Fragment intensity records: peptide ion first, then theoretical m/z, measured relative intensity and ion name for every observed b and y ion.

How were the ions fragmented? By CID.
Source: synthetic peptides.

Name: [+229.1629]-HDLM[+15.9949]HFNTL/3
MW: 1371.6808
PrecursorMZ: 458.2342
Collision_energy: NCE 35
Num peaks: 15
132.102 10 y1
233.150 60 y2
241.632 30 b2 2+
298.174 50 b3 2+
367.229 50 b1
371.691 40 b4 2+
440.221 200 b5 2+
446.223 150 y7 2+
482.256 60 b2
513.755 100 b6 2+
570.777 519 b7 2+
621.300 999 b8 2+
631.320 10 y5
742.376 10 b4
778.355 10 y6

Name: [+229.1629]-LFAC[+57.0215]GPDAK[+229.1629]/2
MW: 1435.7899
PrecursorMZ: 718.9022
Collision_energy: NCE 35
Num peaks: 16
343.254 230 b1
376.276 120 y1
438.726 20 y6 2+
447.313 999 y2
490.323 260 b2
561.360 220 b3
562.340 90 y3
659.393 180 y4
721.390 30 b4
778.412 130 b5
875.465 100 b6
876.445 240 y6
947.482 230 y7
990.492 969 b7
1061.529 70 b8
1094.550 310 y8

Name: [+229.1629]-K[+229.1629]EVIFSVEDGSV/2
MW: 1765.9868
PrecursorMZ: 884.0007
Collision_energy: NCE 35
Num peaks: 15
581.865 160 b6 2+
587.428 20 b1
631.400 100 b7 2+
695.921 190 b8 2+
716.471 40 b2
753.434 999 b9 2+
781.945 280 b10 2+
815.539 70 b3
825.461 350 b11 2+
839.378 20 y8
928.623 110 b4
1075.692 80 b5
1162.724 40 b6
1261.792 30 b7
1390.835 20 b8

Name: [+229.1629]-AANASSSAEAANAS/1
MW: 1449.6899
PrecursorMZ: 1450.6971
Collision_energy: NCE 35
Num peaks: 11
486.287 90 b3
557.324 140 b4
644.357 200 b5
731.389 180 b6
818.421 250 b7
889.458 310 b8
1018.500 999 b9
1089.537 829 b10
1160.574 839 b11
1274.617 809 b12
1345.655 889 b13

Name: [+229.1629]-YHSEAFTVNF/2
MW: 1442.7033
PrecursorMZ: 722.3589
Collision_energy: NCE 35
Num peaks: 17
280.129 70 y2
379.198 20 y3
409.206 40 b5 2+
480.245 30 y4
482.740 60 b6 2+
530.292 20 b2
533.264 170 b7 2+
582.798 160 b8 2+
617.324 40 b3
627.314 30 y5
639.819 999 b9 2+
698.351 20 y6
746.367 40 b4
817.404 70 b5
964.473 150 b6
1065.520 60 b7
1164.589 150 b8

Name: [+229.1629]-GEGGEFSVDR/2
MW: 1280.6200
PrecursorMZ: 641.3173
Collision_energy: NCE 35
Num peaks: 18
287.192 50 b1
290.146 10 y2
389.214 30 y3
416.234 200 b2
433.704 10 y8 2+
473.256 60 b3
476.246 40 y4
530.277 100 b4
623.315 430 y5
659.320 480 b5
752.357 20 y6
806.388 180 b6
809.379 40 y7
866.400 280 y8
893.420 180 b7
992.489 150 b8
995.443 50 y9
1107.516 999 b9

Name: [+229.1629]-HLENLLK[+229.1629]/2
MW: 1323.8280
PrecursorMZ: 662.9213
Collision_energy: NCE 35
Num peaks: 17
358.747 40 y4 2+
362.203 20 b4 2+
367.229 569 b1
376.276 579 y1
418.745 10 b5 2+
475.287 20 b6 2+
479.810 20 y6 2+
480.313 380 b2
489.360 470 y2
602.444 280 y3
609.356 549 b3
716.487 659 y4
723.399 260 b4
836.483 390 b5
845.529 699 y5
949.567 440 b6
958.613 999 y6

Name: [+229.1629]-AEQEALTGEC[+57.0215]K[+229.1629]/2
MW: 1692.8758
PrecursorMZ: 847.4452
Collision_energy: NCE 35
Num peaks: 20
301.207 200 b1
376.276 599 y1
430.250 400 b2
536.306 500 y2
558.308 400 b3
665.349 100 y3
687.351 799 b4
722.370 699 y4
758.388 899 b5
823.418 999 y5
871.472 599 b6
936.502 500 y6
972.520 400 b7
1007.539 599 y7
1029.541 200 b8
1136.582 400 y8
1158.584 300 b9
1264.641 400 y9
1318.615 300 b10
1393.683 200 y10

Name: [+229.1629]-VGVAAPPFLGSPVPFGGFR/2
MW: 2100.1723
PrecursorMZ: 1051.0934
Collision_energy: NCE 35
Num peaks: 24
329.239 50 b1
386.260 160 b2
485.328 300 b3
556.366 470 b4
627.403 579 b5
680.352 140 y6
724.456 20 b6
737.896 150 y14 2+
876.473 100 y8
963.505 30 y9
968.577 40 b8
1020.526 150 y10
1081.661 50 b9
1133.610 50 y11
1138.682 20 b10
1225.714 50 b11
1280.679 30 y12
1377.731 110 y13
1421.835 70 b13
1474.784 999 y14
1545.821 170 y15
1616.858 160 y16
1715.927 20 y17
1772.948 100 y18

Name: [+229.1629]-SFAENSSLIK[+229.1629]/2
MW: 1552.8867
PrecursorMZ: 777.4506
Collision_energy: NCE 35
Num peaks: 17
317.202 290 b1
376.276 989 y1
464.271 410 b2
489.360 559 y2
535.308 450 b3
602.444 290 y3
664.350 849 b4
689.476 430 y4
778.393 100 b5
865.425 330 b6
890.551 819 y6
952.457 440 b7
1019.593 559 y7
1065.541 729 b8
1090.631 529 y8
1178.625 999 b9
1237.699 420 y9

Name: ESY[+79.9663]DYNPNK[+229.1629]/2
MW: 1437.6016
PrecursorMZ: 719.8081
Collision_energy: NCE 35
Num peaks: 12
376.276 70 y1
490.319 30 y2
575.138 20 b4
587.371 999 y3
611.771 30 y7 2+
655.287 40 y8 2+
701.414 360 y4
738.202 40 b5
852.245 180 b6
864.478 40 y5
979.505 30 y6
1063.340 20 b8

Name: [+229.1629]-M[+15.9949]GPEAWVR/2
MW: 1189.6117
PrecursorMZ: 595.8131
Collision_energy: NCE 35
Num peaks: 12
175.119 100 y1
274.187 20 y2
377.206 140 b1
434.227 50 b2
460.267 50 y3
531.304 999 y4
660.346 519 y5
731.360 200 b5
757.399 100 y6
814.421 390 y7
917.439 210 b6
1016.507 260 b7

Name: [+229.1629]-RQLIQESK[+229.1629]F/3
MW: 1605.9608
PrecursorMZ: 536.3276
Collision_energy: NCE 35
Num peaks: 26
166.086 38 y1
257.669 126 b2 2+
305.692 51 y3 2+
314.211 152 b3 2+
370.213 25 y4 2+
370.753 202 b4 2+
386.271 76 b1
434.242 25 y5 2+
434.782 480 b5 2+
490.784 51 y6 2+
499.303 405 b6 2+
514.330 202 b2
523.344 329 y2
542.819 51 b7 2+
610.376 999 y3
611.356 278 y8 2+
627.414 63 b3
721.448 139 b8 2+
739.419 480 y4
740.498 291 b4
867.477 228 y5
868.557 126 b5
980.561 51 y6
997.599 38 b6
1084.631 25 b7
1093.646 25 y7